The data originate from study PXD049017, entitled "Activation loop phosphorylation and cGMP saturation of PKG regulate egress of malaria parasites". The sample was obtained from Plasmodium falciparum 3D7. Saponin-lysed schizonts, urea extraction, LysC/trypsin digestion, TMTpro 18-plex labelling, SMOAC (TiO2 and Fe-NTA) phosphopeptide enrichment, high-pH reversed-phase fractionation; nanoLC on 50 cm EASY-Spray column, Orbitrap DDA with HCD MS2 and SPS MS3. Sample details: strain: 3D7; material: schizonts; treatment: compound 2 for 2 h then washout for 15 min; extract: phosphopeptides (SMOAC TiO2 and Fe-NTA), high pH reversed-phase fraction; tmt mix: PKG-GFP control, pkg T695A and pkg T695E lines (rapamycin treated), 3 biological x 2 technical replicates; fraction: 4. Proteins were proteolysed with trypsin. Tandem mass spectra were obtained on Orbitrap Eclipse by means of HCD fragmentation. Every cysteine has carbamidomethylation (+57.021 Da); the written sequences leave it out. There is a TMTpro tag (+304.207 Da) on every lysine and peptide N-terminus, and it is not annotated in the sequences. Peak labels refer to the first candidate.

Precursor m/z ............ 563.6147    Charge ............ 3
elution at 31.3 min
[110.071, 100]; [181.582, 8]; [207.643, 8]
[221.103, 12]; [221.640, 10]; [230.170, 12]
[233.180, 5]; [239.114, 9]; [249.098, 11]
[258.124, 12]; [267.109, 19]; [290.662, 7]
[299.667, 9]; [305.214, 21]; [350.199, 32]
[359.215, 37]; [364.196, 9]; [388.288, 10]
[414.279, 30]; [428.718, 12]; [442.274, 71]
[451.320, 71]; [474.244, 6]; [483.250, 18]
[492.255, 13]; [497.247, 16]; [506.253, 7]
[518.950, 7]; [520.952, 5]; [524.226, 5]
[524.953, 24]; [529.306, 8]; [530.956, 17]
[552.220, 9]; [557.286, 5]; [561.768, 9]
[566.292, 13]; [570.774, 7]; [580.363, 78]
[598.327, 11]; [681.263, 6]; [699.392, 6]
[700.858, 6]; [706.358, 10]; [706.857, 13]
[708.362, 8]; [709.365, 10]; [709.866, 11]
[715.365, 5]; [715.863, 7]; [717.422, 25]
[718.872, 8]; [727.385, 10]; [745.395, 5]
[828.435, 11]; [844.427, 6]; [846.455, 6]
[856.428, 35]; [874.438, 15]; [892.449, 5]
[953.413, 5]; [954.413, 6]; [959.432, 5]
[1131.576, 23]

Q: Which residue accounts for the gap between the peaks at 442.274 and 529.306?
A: The separation is 87.032, consistent with serine (S) at residue mass 87.032.

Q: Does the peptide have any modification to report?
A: Yes. Present: phosphorylation on S3.

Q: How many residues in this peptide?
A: Length: 8 residues.

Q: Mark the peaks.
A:
110.07	imm. H
221.64	b1^2
239.11	int(EH-CO)
249.10	int(EH-H2O)
267.11	int(EH)
299.67	b3-H3PO4^2
305.21	whole tag
359.22	y3^2
414.28	a1
442.27	b1
451.32	y1
506.25	b6-H3PO4^2
529.31	b2
530.96	precursor-H3PO4^3
570.77	b7-H3PO4^2
580.36	y2
598.33	b3-H3PO4
717.42	y3
745.40	b4-H3PO4
874.44	b5-H3PO4
954.41	b5-H2O

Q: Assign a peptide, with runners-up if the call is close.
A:
* HSS(ph)FEHEK - 0.95

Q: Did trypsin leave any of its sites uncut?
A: It has none.